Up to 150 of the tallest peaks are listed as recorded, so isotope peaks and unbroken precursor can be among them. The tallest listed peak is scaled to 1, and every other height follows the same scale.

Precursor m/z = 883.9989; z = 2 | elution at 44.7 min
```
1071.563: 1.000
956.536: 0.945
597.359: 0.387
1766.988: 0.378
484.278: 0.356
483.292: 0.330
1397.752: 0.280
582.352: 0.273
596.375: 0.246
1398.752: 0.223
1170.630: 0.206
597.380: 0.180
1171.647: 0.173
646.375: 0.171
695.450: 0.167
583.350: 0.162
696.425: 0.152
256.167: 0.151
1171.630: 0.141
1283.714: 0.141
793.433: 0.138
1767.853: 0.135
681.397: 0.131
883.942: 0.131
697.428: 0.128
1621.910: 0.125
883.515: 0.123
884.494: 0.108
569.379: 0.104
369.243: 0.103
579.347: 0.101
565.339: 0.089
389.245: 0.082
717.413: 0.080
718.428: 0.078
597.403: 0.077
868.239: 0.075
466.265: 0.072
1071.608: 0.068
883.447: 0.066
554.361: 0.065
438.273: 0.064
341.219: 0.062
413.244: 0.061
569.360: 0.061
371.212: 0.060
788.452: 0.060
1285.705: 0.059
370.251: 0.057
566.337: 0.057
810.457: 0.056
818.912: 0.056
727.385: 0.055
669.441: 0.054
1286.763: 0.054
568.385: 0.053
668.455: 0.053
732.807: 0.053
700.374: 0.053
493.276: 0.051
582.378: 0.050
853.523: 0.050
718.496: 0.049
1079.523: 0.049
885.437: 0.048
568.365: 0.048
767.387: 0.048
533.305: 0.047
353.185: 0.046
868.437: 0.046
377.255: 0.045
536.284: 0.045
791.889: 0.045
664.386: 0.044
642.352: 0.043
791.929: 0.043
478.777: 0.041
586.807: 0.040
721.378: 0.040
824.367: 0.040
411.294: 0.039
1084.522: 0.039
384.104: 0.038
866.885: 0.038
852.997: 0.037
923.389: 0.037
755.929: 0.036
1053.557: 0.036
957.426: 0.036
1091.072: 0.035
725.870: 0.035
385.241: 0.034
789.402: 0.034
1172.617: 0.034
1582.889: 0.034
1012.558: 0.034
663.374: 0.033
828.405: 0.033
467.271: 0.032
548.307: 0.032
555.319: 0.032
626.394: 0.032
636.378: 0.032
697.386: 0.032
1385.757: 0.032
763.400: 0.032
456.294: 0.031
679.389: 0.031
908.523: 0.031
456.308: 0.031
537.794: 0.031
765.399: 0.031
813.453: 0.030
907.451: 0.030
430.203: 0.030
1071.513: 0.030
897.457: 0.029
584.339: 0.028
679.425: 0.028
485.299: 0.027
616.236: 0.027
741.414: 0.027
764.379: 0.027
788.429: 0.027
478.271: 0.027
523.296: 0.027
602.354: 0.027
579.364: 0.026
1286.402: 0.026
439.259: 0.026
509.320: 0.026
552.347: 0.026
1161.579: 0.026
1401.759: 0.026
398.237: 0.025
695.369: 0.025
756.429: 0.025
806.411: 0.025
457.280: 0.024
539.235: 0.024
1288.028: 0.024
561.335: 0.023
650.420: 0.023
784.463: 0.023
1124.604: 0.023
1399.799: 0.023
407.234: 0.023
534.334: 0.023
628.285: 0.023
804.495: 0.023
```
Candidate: ALAINLVDPAAAGTVIEK via the M+1 peak, strong
Modifications: none
Chemical formula: C79H136N20O25
Calculated monoisotopic mass: 1764.9985 Da
Backbone bonds with an ion: 10 of 17
From protein: D-galactose/methyl-galactoside binding periplasmic protein MglB (mglB, P0AEE5)
Measured neutral mass: 1765.983 Da (M+1 peak)
Order taken from the database: A1-A3, P9-A10, G13-V15, I16-K18
Identified fragments: 389.245 (y3); 646.375 (y6); 717.413 (y7); 788.452 (y8); 956.536 (y10); 478.777 (y10++); 1071.563 (y11); 536.284 (y11++); 1170.630 (y12); 1283.714 (y13); 642.352 (y13++); 1397.752 (y14); 755.929 (y15++); 256.167 (b3); 369.243 (b4); 483.292 (b5); 596.375 (b6); 695.450 (b7); 810.457 (b8); 700.374 (y7-NH3); 1053.557 (y11-H2O); 466.265 (b5-NH3); 579.347 (b6-NH3); 793.433 (b8-NH3); 341.219 (internal-INL); 467.271 (b5-NH3 isotope); 597.380 (b6 isotope); 756.429 (y15++ isotope); 1171.630 (y12 isotope); 1398.752 (y14 isotope)

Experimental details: The study's record names Saccharomyces cerevisiae and Escherichia coli str. K-12 substr. W3110. Recorded for this sample: extract: newly synthesised protein eluate (amino acid-blocked streptavidin beads). The protein sample was treated with trypsin for digestion. What were the spectra measured on? Bruker Daltonics timsTOF series.